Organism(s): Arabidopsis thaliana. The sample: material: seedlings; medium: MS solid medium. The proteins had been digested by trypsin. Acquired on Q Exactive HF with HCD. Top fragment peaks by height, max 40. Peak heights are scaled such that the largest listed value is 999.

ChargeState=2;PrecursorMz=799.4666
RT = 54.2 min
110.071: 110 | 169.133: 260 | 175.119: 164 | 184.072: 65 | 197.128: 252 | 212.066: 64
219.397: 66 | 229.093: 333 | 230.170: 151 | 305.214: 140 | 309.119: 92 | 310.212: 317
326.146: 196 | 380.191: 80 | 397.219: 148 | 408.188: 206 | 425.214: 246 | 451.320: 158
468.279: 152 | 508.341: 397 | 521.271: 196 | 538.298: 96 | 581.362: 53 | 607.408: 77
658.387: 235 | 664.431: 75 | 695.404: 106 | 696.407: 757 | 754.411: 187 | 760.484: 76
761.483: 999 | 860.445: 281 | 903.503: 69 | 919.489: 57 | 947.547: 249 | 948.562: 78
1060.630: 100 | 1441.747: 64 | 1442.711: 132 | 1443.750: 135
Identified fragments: 451.320 y1+ | 508.341 y2+ | 607.408 y3+ | 664.431 y4+ | 761.483 y5+ | 947.547 y7+ | 1060.630 y8+ | 229.093 b2+ | 326.146 b3+ | 425.214 b4+ | 538.298 b5+ | 212.066 b2-NH3+ | 309.119 b3-NH3+ | 408.188 b4-NH3+ | 521.271 b5-NH3+ | 397.219 a4+ | 169.133 PV-CO internal | 197.128 PV internal | 310.212 PVL internal | 305.214 intact tag
Suggested sequence: NNPVLIGEPGVGK[+304.2071]
Reliability: 0.80
Lower-ranked matches: NNPVIIGEPGVGK[+304.2071] (0.15)
Mass alone cannot separate the I and L versions.
Observed mass: 1596.919 Da